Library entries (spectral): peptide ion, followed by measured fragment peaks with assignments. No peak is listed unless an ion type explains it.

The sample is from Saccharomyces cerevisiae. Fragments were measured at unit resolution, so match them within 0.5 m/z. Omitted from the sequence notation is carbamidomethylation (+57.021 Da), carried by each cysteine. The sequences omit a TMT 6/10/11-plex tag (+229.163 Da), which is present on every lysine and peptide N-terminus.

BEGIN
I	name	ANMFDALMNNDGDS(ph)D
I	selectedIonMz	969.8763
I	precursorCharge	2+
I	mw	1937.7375
Product m/z        relative abundance Annotation
473.08             132                y4
490.07             67                 y5-H3PO4
546.28             143                b3
588.08             178                y5
604.08             122                y6-H3PO4
693.43             427                b4
694.39             184                b4 iso1
702.08             388                y6
703.20             125                y6 iso1
718.23             194                y7-H3PO4
719.39             106                y7-H3PO4 iso1
799.23             156                y7-NH3
800.24             83                 y7-NH3 iso1
808.37             289                b5
816.23             944                y7
817.28             522                y7 iso1
849.27             118                y8-H3PO4
879.42             597                b6
929.14             108                y8-H2O
930.20             194                y8-NH3
947.21             941                y8
992.45             1000               b7
1043.31            88                 y9-NH3
1044.29            66                 y9-NH3 iso1
1060.23            324                y9
1123.52            700                b8
1131.25            118                y10
1237.55            205                b9
1246.30            139                y11
1466.60            59                 b11
END
How sure: very strong